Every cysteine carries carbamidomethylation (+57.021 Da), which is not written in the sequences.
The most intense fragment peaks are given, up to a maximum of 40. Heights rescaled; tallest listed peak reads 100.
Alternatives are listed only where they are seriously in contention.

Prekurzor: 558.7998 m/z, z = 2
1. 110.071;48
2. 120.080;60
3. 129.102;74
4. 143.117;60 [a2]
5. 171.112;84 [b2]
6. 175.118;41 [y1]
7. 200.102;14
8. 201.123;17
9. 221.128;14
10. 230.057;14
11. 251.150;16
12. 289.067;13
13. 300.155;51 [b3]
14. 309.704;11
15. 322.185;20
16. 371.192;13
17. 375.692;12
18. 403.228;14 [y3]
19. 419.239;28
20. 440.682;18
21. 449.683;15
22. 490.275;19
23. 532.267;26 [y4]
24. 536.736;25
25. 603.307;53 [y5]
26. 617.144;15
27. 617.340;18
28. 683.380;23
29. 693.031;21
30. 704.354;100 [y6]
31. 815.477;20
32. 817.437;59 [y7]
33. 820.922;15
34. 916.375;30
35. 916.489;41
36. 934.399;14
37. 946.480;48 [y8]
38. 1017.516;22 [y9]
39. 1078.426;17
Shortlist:
  VAELTAEVER | 99%
Matched intensity: 46%
Backbone bonds with an ion: 8 of 9

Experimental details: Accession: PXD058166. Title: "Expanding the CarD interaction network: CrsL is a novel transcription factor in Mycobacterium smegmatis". The sample originates from Mycolicibacterium smegmatis. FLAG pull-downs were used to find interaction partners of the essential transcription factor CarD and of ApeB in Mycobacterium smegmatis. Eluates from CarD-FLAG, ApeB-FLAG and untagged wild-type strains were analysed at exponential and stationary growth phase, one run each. Conditions of this sample: material: cells; genotype: ApeB-FLAG; treatment: anhydrotetracycline induction; dose: 10 ng/mL anhydrotetracycline; time: stationary phase (24 h); medium: Middlebrook 7H9 with 0.2% glycerol and 0.05% Tween 80; extract: anti-FLAG immunoprecipitation eluate. Peptides were produced with trypsin as the protease. How were the spectra acquired? On Orbitrap Fusion Lumos, using HCD.